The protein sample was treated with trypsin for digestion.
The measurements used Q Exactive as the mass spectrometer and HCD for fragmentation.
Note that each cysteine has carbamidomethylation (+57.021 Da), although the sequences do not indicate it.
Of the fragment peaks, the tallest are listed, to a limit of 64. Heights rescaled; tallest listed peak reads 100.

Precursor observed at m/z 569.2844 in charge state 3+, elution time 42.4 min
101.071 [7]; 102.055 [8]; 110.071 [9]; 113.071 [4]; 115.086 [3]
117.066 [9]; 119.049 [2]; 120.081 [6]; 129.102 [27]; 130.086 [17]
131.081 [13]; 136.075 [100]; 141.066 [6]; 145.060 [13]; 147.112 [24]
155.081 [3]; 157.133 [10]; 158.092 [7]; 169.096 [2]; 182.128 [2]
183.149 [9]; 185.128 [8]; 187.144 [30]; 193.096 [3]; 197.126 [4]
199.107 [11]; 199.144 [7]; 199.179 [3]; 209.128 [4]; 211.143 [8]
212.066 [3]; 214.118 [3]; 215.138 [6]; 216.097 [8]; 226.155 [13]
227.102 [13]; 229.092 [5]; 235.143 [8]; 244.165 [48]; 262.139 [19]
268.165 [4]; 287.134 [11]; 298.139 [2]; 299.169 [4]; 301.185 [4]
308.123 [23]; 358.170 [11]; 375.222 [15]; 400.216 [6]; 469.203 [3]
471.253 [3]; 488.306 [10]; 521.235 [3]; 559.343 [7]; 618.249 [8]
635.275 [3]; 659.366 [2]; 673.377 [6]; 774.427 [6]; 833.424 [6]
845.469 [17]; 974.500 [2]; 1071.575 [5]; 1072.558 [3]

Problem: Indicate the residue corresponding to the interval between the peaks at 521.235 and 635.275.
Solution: The match is asparagine (N): gap 114.040, residue mass 114.043.

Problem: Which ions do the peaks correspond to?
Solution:
- y1 +K, 147.112
- y2 +D, 262.139
- y3 +I, 375.222
- y4 +L, 488.306
- y5 +A, 559.343
- y7 +TN, 774.427
- y8 +A, 845.469
- b2 +SG, 145.060
- b3 +Y, 308.123
- b5 +VN, 521.235
- b6 +N, 635.275
- y1-H2O, 129.102
- y1-NH3, 130.086
- b6-NH3, 618.249
- a2, 117.066
- int(AL-CO), 157.133
- int(AL), 185.128
- int(PE-CO), 199.107
- int(VN), 214.118
- int(TN), 216.097
- int(PE), 227.102
- int(NN), 229.092
- int(ATN), 287.134
- int(PEA), 298.139
- int(NAL), 299.169
- int(ATNA), 358.170
- int(TNAL), 400.216
- immonium E, 102.055
- immonium Y, 136.075

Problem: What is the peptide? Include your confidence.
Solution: SGYVNNPEATNALIDK (99%)